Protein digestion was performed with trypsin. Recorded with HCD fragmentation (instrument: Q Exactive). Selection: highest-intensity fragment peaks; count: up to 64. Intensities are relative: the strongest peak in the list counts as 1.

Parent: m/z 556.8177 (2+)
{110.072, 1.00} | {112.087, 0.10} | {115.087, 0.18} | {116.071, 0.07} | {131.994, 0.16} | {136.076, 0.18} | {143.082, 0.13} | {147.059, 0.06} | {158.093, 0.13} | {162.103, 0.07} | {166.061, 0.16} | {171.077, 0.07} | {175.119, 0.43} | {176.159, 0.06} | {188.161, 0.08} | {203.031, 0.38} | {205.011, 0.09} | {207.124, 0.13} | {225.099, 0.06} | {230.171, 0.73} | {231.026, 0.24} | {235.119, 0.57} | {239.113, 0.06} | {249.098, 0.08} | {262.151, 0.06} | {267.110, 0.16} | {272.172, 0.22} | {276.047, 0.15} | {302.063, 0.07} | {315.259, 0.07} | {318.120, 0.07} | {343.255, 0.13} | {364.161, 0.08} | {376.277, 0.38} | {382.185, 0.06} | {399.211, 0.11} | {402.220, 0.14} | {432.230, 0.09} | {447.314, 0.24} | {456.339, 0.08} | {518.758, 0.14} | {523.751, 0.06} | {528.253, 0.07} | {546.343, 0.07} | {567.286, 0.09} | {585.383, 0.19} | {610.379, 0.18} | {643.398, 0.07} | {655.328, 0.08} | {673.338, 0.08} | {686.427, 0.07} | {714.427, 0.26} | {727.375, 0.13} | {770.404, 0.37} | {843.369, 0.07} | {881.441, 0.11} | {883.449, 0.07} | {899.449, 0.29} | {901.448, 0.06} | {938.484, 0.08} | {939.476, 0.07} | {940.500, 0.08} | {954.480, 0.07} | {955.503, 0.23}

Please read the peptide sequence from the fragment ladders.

With m/z 556.8177 and charge 2+, the precursor has a neutral mass of 1111.621 Da.

The y-ion series, read from the C-terminus, with a start of 19.018 (water plus a proton):
y1 175.119: +156.101 = R
y2 262.151: +87.032 = S
y3 399.211: +137.060 = H
y4 528.253: +129.042 = E
MH+ - last y ion: 584.38 = an open gap

Reading the b ions from the N-terminus, with a proton (1.007) as the start:
b1 343.255: +342.248 = L/I with the terminal +229.16
b2 456.339: +113.084 = L/I
b3 585.383: +129.044 = E
b4 714.427: +129.044 = E
MH+ - H2O - last b ion: 380.19 = an open gap

The peptide in the match is (tmt)-LLEEHSR, at 1111.619 Da by calculation. Caveat: nothing in these steps tells L from I.

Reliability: 99%
Annotated peaks: y1 +R at 175.119 | y2 +S at 262.151 | y3 +H at 399.211 | y4 +E at 528.253 | b1 +(tmt)-L at 343.255 | b2 +L at 456.339 | b3 +E at 585.383 | b4 +E at 714.427 | y1-NH3 at 158.093 | y3-NH3 at 382.185 | a1 at 315.259 | a4 at 686.427 | Imm-H at 110.072 | Imm-R-NH3 at 112.087 | whole tag at 230.171